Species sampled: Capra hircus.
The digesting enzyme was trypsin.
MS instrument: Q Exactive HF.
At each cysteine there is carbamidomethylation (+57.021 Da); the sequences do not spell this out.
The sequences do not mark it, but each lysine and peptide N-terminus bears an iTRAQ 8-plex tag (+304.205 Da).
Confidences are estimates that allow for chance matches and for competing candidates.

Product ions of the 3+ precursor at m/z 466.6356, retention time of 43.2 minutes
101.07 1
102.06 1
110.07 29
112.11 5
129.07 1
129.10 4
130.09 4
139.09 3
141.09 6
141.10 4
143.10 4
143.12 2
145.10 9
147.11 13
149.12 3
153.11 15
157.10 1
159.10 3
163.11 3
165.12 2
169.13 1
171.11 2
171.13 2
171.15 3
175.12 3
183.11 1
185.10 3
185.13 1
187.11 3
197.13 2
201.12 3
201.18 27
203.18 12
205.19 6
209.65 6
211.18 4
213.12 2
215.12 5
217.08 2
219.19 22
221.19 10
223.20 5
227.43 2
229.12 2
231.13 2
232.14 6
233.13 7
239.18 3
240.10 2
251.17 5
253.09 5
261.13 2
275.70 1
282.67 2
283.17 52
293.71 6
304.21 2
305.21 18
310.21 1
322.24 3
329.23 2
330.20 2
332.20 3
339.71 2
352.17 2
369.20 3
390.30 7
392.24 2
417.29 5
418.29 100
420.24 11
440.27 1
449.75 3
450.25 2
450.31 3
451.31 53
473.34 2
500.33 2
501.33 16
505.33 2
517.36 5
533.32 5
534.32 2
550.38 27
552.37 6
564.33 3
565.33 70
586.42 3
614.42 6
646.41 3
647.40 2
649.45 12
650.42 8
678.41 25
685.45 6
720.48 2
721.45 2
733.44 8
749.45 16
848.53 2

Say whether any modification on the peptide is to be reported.
Yes, modified as follows: oxidation on M2.

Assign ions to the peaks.
  185.13 int(LA)
  233.13 int(M[Oxidation]L-CO)
  261.13 int(M[Oxidation]L)
  275.70 y2^2
  305.21 intact tag
  390.30 a1
  417.29 y5^2
  418.29 b1
  451.31 y1
  501.33 b2-CH4SO
  550.38 y2
  565.33 b2
  614.42 b3-CH4SO
  649.45 y3
  650.42 a3
  678.41 b3
  685.45 b4-CH4SO
  720.48 y4
  721.45 a4
  749.45 b4

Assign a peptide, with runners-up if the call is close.
1. LM[Oxidation]LAVVK (99%)